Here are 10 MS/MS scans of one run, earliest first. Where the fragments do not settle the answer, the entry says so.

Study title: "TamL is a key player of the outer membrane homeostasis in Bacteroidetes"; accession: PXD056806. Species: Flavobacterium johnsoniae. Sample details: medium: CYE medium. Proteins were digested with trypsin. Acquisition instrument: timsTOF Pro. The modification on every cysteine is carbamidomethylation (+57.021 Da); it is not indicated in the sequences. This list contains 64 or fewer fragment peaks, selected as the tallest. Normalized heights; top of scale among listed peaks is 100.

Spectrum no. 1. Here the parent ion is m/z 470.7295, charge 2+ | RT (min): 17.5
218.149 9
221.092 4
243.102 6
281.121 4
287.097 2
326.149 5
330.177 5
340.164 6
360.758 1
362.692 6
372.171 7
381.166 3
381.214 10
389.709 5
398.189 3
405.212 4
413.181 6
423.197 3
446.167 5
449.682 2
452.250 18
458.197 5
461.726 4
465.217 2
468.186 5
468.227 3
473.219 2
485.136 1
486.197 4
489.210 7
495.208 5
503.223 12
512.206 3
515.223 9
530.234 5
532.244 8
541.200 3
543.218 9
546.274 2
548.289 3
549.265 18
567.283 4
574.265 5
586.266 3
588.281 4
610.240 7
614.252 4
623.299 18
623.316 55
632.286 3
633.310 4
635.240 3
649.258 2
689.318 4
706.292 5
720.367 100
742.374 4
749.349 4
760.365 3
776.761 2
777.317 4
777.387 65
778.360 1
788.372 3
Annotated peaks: y2 +AK = 218.149, y3 +Y = 381.214, y4 +A = 452.250, y6 +GN = 623.316, y7 +P = 720.367, y8 +G = 777.387, b2 +YG = 221.092, b5 +PGN = 489.210, y5-NH3 = 549.265, y8-NH3 = 760.365, b6-NH3 = 543.218, b8-NH3 = 777.317, p-H2O++ = 461.726, int. PGNA = 340.164, int. PGNAY = 503.223, int. PGNAYA = 574.265
Match: YGPGNAYAK 99%

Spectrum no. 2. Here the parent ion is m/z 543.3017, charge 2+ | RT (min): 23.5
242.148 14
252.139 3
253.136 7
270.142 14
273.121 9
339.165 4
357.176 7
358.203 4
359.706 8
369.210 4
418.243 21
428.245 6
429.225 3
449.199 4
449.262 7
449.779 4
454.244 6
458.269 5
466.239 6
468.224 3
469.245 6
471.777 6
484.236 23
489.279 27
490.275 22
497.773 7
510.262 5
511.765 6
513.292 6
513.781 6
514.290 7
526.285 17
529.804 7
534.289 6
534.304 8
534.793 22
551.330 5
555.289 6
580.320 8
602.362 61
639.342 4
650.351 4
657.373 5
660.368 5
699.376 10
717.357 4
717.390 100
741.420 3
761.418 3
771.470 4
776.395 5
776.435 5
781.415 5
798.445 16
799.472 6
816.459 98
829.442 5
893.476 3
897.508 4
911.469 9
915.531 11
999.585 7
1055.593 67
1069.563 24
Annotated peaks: y3 +KDR = 418.243, y4 +A = 489.279, y5 +I = 602.362, y6 +D = 717.390, y7 +V = 816.459, y8 +V = 915.531, y8++ = 458.269, b3 +ST[Dehydrated]V = 270.142, b4 +V = 369.210, b5 +D = 484.236, b9 = 911.469, y2-NH3 = 273.121, y6-H2O = 699.376, y7-H2O = 798.445, y8-H2O = 897.508, y8-H2O++ = 449.262, b3-H2O = 252.139, b5-H2O = 466.239, b7-H2O = 650.351, b9-H2O = 893.476, a3 = 242.148, p-H2O++ = 534.289, p-NH3++ = 534.793
Match: ST[Dehydrated]VVDIAKDR 50%; else S[Dehydrated]TVVDIAKDR 35%

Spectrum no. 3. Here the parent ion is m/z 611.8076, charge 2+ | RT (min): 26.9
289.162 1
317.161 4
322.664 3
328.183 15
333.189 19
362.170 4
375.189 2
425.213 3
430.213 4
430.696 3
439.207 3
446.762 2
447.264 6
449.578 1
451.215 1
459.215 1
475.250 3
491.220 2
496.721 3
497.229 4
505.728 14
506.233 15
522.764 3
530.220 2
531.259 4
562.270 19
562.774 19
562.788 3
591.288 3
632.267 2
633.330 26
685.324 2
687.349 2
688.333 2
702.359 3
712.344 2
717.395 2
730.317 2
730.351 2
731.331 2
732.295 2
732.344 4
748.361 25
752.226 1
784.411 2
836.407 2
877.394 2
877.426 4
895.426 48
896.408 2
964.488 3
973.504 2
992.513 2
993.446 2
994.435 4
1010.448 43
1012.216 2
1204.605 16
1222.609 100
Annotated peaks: y3 +TGR = 333.189, y6 +GKD = 633.330, y7 +N[Deamidated] = 748.361, y8 +F = 895.426, y9 +D = 1010.448, y9++ = 505.728, y10++ +L = 562.270, b3 +VLD = 328.183, b4 +F = 475.250, y7-H2O = 730.351, y7-NH3 = 731.331, y8-H2O = 877.426, y8-H2O++ = 439.207, y9-NH3 = 993.446, y9-H2O++ = 496.721, y9++ iso1 = 506.233, y10++ iso1 = 562.774
Match: VLDFN[Deamidated]GKDTGR 99%

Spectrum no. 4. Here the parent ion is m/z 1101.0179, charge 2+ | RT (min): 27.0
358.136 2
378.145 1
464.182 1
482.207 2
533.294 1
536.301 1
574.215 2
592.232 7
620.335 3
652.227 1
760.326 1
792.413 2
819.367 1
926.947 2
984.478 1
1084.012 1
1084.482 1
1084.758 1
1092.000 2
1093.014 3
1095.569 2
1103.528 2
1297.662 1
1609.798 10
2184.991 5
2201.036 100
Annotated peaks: y5 = 533.294, y6 +S = 620.335, y8 +TA = 792.413, y11 +TTT = 1095.569, y13 +TT = 1297.662, y17 = 1609.798, y19++ +DQ = 926.947, b4 = 464.182, b5 +Q = 592.232, b7 +PA = 760.326, b5-H2O = 574.215, p-H2O++ = 1092.000, p = 2201.036, int. NDQ = 358.136
Match: SFNDQPAGSTTTTTTASGTTVR 90%

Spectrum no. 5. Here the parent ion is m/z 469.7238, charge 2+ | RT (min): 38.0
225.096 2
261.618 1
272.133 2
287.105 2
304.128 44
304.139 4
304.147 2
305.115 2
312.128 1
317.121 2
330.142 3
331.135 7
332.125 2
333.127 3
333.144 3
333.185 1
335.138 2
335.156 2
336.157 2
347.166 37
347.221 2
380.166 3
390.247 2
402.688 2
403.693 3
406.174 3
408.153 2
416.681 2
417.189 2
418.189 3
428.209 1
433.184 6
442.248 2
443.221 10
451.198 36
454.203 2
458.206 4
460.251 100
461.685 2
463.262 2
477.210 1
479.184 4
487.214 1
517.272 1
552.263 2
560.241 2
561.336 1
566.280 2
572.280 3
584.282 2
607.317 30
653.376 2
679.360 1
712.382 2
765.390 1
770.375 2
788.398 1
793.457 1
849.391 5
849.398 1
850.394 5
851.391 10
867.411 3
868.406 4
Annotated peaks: y3 +GDR = 347.166, y4 +L = 460.251, y5 +F = 607.317, y6 +Y = 770.375, y7 +N[Ammonia-loss] = 867.411, b3 +AN[Ammonia-loss]Y = 332.125, b4 +F = 479.184, y2-H2O = 272.133, y3-NH3 = 330.142, y4-H2O = 442.248, y4-NH3 = 443.221, y7-H2O = 849.391, a3 = 304.128, a4 = 451.198, int. N[Ammonia-loss]YF = 408.153, y7-H2O iso1 = 850.394
Match: AN[Ammonia-loss]YFLGDR 55%

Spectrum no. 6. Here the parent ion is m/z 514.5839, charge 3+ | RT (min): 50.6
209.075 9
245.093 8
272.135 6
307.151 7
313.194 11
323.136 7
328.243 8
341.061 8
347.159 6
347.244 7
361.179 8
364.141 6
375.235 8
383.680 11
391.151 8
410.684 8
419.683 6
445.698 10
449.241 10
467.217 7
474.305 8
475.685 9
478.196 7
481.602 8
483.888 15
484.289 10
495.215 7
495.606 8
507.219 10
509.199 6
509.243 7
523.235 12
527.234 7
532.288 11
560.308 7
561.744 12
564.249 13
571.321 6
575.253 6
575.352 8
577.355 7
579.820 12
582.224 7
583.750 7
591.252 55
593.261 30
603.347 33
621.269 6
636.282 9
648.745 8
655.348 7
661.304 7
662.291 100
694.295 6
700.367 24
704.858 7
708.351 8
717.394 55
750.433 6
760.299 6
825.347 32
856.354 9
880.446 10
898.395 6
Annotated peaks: y5 = 591.252, y6 +A = 662.291, y7 +Y = 825.347, b4 = 474.305, b5 +E = 603.347, b6 +N = 717.394, b7 +Y = 880.446, y6-NH3++ = 323.136, b6-NH3 = 700.367, a5 = 575.352, int. N[Ammonia-loss]F = 245.093
Match: KVVFENYAN[Ammonia-loss]FDGR 40%

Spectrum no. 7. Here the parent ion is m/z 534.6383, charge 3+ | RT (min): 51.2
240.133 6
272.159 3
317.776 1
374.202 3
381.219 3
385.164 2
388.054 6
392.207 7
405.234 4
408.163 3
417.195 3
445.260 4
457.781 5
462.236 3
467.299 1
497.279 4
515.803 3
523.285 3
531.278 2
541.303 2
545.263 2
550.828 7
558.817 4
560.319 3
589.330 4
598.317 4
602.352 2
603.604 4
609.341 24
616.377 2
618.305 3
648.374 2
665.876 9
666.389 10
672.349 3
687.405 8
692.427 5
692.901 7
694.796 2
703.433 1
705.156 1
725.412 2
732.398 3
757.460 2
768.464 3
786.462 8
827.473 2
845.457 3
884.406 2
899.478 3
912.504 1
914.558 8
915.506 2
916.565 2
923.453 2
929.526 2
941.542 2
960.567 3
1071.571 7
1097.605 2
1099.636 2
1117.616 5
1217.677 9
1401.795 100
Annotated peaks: y4 = 392.207, y7 +VT[Dehydrated]L = 687.405, y8 +V = 786.462, y9 +K = 914.558, y9++ = 457.781, y11++ +SD = 558.817, y12 +T = 1217.677, y12++ = 609.341, y13++ +L = 665.876, y14 +A = 1401.795, b3 +SIA = 272.159, b9 = 915.506, b11 +VT[Dehydrated] = 1097.605, y4-H2O = 374.202, y8-H2O = 768.464, y14-NH3++ = 692.901, int. LTSD = 417.195
Match: SIALTSDKVVT[Dehydrated]LSGTK 75%; else SIALTSDKVVTLSGT[Dehydrated]K 5%

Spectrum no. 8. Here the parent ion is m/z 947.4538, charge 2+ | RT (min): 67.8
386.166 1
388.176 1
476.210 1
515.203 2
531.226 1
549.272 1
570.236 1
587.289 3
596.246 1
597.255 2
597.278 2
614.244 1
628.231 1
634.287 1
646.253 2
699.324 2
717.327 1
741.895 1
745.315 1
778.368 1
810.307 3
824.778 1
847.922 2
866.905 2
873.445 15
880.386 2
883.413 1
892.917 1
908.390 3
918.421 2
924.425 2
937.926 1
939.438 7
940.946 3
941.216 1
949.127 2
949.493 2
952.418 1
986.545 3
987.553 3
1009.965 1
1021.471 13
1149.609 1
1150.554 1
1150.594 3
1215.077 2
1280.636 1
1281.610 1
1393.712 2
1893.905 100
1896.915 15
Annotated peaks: y8 = 873.445, y9 +I = 986.545, y10 +Y = 1149.609, y11 +M = 1280.636, y12 +L = 1393.712, b4 = 386.166, b7 +DLM = 745.315, b8 +Y = 908.390, b9 +I = 1021.471, b6-NH3 = 597.255, a7 = 717.327, a8 = 880.386, p = 1893.905, y9 iso1 = 987.553
Match: VN[Deamidated]GNDLMYIPNSASEIR 75%; else VNGN[Deamidated]DLMYIPNSASEIR 15%

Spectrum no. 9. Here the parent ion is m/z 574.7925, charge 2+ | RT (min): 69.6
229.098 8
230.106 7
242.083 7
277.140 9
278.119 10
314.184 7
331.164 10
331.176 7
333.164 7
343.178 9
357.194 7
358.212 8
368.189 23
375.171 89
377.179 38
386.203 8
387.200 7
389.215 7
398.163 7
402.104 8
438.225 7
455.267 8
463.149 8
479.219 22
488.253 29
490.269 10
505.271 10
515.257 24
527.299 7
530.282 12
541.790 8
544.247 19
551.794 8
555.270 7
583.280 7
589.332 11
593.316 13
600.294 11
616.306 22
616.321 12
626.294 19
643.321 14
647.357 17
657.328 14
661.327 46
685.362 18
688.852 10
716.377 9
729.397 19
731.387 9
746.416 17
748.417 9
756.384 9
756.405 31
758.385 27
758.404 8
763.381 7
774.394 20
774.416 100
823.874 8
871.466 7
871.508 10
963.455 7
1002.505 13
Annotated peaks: y2 +MQ = 278.119, y3 +P = 375.171, y4 +I = 488.253, y5 +Q = 616.306, y6 +F = 763.381, b5 = 386.203, b7 +FQ = 661.327, b8 +I = 774.416, b9 +P = 871.466, b10 +M = 1002.505, b5-H2O = 368.189, b6-H2O = 515.257, b7-H2O = 643.321, b8-H2O = 756.405, a8 = 746.416, int. TFQ = 377.179, int. FQI = 389.215, int. TFQI = 490.269
Match: VGGATFQIPMQ 99%

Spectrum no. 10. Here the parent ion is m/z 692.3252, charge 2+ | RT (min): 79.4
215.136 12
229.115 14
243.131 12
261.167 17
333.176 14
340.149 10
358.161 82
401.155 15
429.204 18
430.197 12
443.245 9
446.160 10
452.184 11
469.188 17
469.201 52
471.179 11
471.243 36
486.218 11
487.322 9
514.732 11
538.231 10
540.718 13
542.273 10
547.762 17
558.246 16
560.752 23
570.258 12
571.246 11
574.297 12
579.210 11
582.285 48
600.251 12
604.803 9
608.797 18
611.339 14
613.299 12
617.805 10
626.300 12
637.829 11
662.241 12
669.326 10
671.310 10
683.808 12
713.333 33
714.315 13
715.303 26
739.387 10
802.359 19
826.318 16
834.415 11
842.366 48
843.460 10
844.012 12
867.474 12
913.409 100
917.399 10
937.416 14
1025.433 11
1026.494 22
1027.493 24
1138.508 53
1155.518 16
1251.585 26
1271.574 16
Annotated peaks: -
Match: unknown